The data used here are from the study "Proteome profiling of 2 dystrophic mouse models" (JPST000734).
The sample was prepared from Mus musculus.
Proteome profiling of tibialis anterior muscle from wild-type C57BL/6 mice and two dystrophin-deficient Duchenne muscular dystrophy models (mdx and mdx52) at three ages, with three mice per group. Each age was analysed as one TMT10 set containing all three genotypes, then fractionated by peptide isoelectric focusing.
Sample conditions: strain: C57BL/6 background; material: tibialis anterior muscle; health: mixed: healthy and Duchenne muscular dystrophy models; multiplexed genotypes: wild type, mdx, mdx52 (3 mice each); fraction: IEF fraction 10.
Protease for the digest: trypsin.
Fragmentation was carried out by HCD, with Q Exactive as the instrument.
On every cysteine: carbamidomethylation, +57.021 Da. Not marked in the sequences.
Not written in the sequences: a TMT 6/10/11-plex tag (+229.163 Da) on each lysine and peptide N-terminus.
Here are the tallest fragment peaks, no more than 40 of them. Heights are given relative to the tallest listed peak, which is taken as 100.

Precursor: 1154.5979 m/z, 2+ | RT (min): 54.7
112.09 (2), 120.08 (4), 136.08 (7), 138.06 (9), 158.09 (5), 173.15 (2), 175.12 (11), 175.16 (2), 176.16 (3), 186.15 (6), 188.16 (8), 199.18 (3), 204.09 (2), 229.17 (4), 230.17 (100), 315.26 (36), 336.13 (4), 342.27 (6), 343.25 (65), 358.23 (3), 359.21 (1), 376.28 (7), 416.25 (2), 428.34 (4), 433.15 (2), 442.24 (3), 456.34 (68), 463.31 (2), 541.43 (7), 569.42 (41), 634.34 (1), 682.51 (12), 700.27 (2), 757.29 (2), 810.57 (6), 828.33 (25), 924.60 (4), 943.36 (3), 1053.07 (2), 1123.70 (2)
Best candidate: ILIIQNAQLEDAGSYN(deam)CR, probability 0.95
Formula: C96[13C]4H163N26[15N]O33S | Calculated monoisotopic mass: 2307.1732 Da | Intensity explained: 84% | Cleavages seen: 12 of 17 | Source protein: Titin (Ttn, A2ASS6) | Residues: 14307-14324 | Organism: Mus musculus | Observed mass: 2307.181 Da
Peak identities: 112.09 R-NH3 immonium, 136.08 Y immonium, 158.09 y1-NH3+, 175.12 y1+, 230.17 intact tag, 315.26 a1+, 343.25 b1+, 428.34 a2+, 433.15 y3-NH3+, 456.34 b2+, 541.43 a3+, 569.42 b3+, 682.51 b4+, 700.27 y5+, 757.29 y6+, 810.57 b5+, 828.33 y7+, 924.60 b6+, 943.36 y8+, 1123.70 b8+